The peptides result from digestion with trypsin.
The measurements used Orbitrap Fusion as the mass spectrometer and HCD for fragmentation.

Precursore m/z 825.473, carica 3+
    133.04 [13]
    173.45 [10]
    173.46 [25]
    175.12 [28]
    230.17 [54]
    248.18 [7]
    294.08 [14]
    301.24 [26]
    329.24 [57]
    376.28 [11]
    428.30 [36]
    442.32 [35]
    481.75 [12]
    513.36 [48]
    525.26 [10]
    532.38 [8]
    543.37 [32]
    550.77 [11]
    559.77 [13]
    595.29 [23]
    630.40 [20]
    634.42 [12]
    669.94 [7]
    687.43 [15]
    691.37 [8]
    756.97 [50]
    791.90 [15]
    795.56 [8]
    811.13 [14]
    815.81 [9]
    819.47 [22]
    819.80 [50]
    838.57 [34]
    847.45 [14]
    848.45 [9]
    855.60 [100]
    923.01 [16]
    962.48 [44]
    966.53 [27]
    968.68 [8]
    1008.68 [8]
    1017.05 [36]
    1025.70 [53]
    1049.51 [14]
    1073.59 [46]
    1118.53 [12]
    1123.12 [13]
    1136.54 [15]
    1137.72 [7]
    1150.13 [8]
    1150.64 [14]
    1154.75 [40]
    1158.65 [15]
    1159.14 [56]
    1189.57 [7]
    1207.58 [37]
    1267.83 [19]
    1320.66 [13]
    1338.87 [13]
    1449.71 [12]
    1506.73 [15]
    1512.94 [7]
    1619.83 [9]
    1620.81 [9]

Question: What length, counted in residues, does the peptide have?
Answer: A total of 19 residues.

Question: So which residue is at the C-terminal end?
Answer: The residue is arginine (R).

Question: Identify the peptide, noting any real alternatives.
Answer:
#1 (tmt)-VLTSGC(cam)DSSALEGLPLIK(tmt)R (99%)

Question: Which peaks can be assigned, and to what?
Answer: imm C(cam) (133.04), y1 (175.12), tag ion (230.17), a1 (301.24), b1 (329.24), y5++ (428.30), b2 (442.32), y7++ (513.36), y2 (532.38), b3 (543.37), b4 (630.40), y9++ (634.42), y10++ (669.94), b5 (687.43), y12++ (756.97), p-H2O+++ (819.47), p-NH3+++ (819.80), y5-NH3 (838.57), b6 (847.45), y5 (855.60), y15++ (923.01), b7 (962.48), y16++ (966.53), y6 (968.68), y7-NH3 (1008.68), y17++ (1017.05), y7 (1025.70), b8 (1049.51), y18++ (1073.59), b9-H2O (1118.53), b9 (1136.54), y8-NH3 (1137.72), b18++ (1150.64), y8 (1154.75), b10-H2O (1189.57), b10 (1207.58), y9 (1267.83), b11 (1320.66), y10 (1338.87), b12 (1449.71), b13 (1506.73), y12 (1512.94), b14 (1619.83)

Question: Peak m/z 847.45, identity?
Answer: The signal at m/z 847.45 is annotated b6: the first 6 residues (VLTSGC), charge 1+.

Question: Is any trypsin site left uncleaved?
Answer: Cleavage did not occur after K18; the total is 1.

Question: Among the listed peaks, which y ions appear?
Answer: y1, y2, y5, y6, y7, y8, y9, y10, y12, y15, y16, y17 and y18.